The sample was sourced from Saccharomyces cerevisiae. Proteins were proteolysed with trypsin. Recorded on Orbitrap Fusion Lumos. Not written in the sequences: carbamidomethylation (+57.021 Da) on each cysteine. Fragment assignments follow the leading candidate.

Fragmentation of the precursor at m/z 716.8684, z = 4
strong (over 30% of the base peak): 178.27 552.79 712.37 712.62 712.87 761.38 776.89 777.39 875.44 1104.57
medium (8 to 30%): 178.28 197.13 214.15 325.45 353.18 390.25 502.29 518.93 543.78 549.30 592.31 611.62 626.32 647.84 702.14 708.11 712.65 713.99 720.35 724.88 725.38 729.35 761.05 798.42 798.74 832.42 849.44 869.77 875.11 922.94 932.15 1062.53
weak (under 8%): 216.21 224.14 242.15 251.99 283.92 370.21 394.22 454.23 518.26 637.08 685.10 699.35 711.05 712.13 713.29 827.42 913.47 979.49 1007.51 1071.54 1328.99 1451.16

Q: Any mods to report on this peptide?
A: No, nothing to report.

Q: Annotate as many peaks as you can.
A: 390.25 y3, 592.31 y5, 849.44 y8, 1007.51 y10, 1104.57 y11, 552.79 y11++, 626.32 y12++, 776.89 y15++, 518.26 y15+++, 922.94 y17++, 979.49 y18++, 761.05 y21+++, 798.74 y22+++, 832.42 y23+++, 875.11 y24+++, 242.15 b2, 370.21 b3, 543.78 y11-H2O++, 224.14 b2-H2O, 353.18 b3-NH3, 454.23 b4-NH3, 647.84 b11-H2O++, 724.88 b13-H2O++, 798.42 b14-H2O++, 1071.54 b20-H2O++, 214.15 a2, 712.37 parent-H2O++++, 712.62 parent-NH3++++, 712.87 parent-NH3++++ iso1, 725.38 b13-H2O++ iso1, 761.38 y21+++ iso1, 777.39 y15++ iso1, 875.44 y24+++ iso1

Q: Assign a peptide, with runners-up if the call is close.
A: QIQTISVHLYEPGFFPGTGSLSDSRK (very strong, 99%)

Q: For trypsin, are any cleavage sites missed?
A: 1 found, after R25.

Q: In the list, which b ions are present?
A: b2 and b3.

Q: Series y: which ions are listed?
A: y3, y5, y8, y10, y11, y12, y15, y17, y18, y21, y22, y23 and y24.